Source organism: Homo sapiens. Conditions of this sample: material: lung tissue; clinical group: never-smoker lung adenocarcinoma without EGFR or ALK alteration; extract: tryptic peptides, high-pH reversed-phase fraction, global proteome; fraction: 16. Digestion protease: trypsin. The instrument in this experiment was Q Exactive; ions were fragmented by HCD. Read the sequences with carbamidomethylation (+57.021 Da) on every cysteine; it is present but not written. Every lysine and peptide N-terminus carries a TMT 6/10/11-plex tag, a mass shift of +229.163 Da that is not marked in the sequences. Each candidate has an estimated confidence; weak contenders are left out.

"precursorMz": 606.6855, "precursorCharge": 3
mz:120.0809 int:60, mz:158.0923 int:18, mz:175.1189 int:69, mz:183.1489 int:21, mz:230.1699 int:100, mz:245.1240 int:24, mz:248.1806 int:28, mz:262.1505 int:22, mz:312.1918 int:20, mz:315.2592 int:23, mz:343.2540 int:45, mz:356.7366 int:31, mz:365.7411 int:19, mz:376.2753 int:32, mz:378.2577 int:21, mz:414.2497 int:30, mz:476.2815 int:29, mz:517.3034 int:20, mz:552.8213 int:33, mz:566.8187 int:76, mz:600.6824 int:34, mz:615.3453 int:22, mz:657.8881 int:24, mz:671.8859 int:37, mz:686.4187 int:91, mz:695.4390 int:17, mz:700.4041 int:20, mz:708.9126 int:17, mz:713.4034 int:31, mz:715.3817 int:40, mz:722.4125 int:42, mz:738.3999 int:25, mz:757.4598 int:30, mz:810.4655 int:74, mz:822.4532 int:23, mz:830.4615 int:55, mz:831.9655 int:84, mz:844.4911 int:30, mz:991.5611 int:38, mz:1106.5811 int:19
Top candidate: LVGGRDFSAPLTISR, probability 0.99
Formula: C78[13C]4H137N22[15N]O23
Bond coverage: 11 of 14
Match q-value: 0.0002
Protein match: PDZ and LIM domain protein 4 (PDLIM4, P50479)
Protein positions: 17-31
Neutral mass: 1817.035 Da
Stretches of unproven order: V2-R5
Interpreted peaks: y1 (175.1189); y2 (262.1505); y4 (476.2815); y6 (686.4187); y7 (757.4598); y8 (844.4911); y9 (991.5611); y10 (1106.5811); y14++ (738.3999); b1 (343.2540); b5++ (356.7366); b6++ (414.2497); b9++ (566.8187); b10++ (615.3453); b11++ (671.8859); b12++ (722.4125); y1-NH3 (158.0923); y2-NH3 (245.1240); b5-NH3 (695.4390); b6-NH3 (810.4655); b12-H2O++ (713.4034); a1 (315.2592); prec-H2O+++ (600.6824); PLT internal (312.1918); immonium F (120.0809); intact tag (230.1699)